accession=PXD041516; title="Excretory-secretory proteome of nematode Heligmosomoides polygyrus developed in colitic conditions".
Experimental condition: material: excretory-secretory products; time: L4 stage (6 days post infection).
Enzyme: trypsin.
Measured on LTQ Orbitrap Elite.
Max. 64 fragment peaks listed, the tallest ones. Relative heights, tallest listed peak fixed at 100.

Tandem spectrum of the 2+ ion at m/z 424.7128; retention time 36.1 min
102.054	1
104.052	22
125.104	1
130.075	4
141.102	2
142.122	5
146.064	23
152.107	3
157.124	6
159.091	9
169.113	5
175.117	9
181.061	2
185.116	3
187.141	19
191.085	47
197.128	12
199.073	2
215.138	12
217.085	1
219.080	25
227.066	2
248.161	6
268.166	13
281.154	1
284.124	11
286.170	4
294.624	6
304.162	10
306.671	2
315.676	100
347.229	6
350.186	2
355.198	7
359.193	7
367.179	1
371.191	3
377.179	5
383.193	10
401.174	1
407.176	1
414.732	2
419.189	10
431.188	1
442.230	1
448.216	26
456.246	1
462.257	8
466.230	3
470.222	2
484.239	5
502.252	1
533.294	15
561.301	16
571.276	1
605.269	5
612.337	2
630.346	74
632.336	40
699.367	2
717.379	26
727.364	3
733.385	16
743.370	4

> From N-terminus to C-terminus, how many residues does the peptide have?
Number of residues: 8.

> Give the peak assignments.
315.676	y_6++
630.346	y_6
191.085	a_2
717.379	y_7
219.080	b_2
104.052	imm. M
533.294	y_5
284.124	int. PAD
383.193	int. PADV
462.257	y_4
359.193	y_7++
347.229	y_3
248.161	y_2
484.239	int. PADVT
612.337	y_6-H2O
350.186	y_7-H2O++
306.671	y_6-H2O++
699.367	y_7-H2O

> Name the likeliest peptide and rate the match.
  MSPADVTK | 0.99

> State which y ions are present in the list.
y2, y3, y4, y5, y6 and y7.

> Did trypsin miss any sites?
No.

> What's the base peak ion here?
The peak at m/z 315.676 is assigned to y_6++, which represents the last 6 residues (PADVTK), charge 2+.